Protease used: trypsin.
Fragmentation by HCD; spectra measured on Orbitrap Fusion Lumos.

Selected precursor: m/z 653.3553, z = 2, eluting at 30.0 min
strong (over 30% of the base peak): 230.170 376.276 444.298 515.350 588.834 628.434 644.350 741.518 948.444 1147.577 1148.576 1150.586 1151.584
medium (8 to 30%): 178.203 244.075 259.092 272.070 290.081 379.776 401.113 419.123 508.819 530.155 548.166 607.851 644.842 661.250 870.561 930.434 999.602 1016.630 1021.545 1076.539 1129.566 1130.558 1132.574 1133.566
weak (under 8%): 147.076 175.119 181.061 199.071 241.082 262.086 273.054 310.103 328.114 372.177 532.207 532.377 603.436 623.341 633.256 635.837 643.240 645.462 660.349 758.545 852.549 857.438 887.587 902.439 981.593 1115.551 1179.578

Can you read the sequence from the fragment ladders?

Precursor m/z 653.3553, charge 2+, neutral mass 1304.696 Da.

Reading the y ions from the C-terminus, with water plus a proton (19.018) as the start:
y1 376.276: +357.258 = K(+229.16)
y2 532.377: +156.101 = R
y3 645.462: +113.085 = L/I
y4 758.545: +113.083 = L/I
y5 887.587: +129.042 = E
y6 1016.630: +129.043 = E
Last y -> MH+ (whole peptide): 289.07 = maybe C(+57.02) + E; order not shown

b series read N-terminus first; origin at a proton (1.007):
b2 290.081: +289.074 = maybe C(+57.02) + E; order not shown
b3 419.123: +129.042 = E
b4 548.166: +129.043 = E
b5 661.250: +113.084 = L/I
b7 930.434: +269.184 = maybe L/I + R; order not shown
Spacing between the final b ion and MH+ minus water: 357.26 = K(+229.16)

What the steps support is [289.074]EELLRK[+229.1629]; they leave the rest open. L is written for L/I.

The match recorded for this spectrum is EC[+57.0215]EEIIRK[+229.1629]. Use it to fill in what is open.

- EC[+57.0215]: calculated 289.073, observed 289.074
The peptide's calculated mass is 1304.696 Da.

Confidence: 99%
Peak identities:
376.276 y1 +K[+229.1629]
532.377 y2 +R
645.462 y3 +I
758.545 y4 +I
379.776 y4++
887.587 y5 +E
444.298 y5++
1016.630 y6 +E
508.819 y6++
588.834 y7++ +C[+57.0215]
290.081 b2 +EC[+57.0215]
419.123 b3 +E
548.166 b4 +E
661.250 b5 +I
930.434 b7 +IR
515.350 y2-NH3
628.434 y3-NH3
741.518 y4-NH3
870.561 y5-NH3
999.602 y6-NH3
272.070 b2-H2O
401.113 b3-H2O
530.155 b4-H2O
643.240 b5-H2O
262.086 a2
633.256 a5
902.439 a7
644.350 precursor-H2O++
644.842 precursor-NH3++
241.082 EE-H2O internal
259.092 EE internal
372.177 EEI internal
532.207 C[+57.0215]EEI internal
230.170 tag ion